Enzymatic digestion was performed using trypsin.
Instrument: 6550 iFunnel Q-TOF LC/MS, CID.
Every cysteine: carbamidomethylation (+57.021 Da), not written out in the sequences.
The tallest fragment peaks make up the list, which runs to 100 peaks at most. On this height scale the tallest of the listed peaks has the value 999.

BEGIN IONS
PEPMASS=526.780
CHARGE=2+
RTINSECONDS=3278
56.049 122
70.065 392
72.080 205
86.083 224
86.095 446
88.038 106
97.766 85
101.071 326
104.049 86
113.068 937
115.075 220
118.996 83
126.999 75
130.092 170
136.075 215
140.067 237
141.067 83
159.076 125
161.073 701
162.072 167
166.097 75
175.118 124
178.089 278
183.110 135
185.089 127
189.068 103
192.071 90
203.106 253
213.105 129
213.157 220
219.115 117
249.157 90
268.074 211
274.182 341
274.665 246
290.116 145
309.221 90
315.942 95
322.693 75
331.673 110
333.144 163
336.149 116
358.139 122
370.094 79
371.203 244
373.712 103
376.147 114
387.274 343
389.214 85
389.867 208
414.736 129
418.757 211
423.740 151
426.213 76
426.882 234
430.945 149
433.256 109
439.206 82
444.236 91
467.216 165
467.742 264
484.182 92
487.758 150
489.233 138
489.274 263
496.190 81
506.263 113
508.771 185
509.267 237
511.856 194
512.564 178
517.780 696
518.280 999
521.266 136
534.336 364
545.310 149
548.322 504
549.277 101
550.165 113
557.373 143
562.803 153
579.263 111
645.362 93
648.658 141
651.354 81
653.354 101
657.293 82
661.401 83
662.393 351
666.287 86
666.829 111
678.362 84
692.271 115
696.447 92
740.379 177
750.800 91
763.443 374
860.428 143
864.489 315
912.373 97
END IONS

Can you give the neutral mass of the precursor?
1051.545 Da, calculated as (m/z − 1.00728) × 2.

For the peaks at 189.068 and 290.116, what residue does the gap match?
The gap amounts to 101.048; the matching residue is threonine (T) at residue mass 101.048.

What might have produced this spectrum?
GMTTQFLVR (99%)

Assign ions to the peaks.
m/z 175.12: y1
m/z 274.18: y2
m/z 387.27: y3
m/z 534.34: y4
m/z 662.39: y5
m/z 763.44: y6
m/z 864.49: y7
m/z 189.07: b2
m/z 290.12: b3
m/z 666.29: b6
m/z 645.36: y5-NH3
m/z 373.71: y6-NH3²⁺
m/z 423.74: y7-H2O²⁺
m/z 860.43: b8-H2O
m/z 161.07: a2
m/z 389.21: int. QFL
m/z 72.08: immonium V
m/z 86.10: immonium L/I
m/z 101.07: immonium Q

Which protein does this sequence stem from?
Probable quinone oxidoreductase (L484_001759, W9RQX7, Morus notabilis), residues 376 to 384.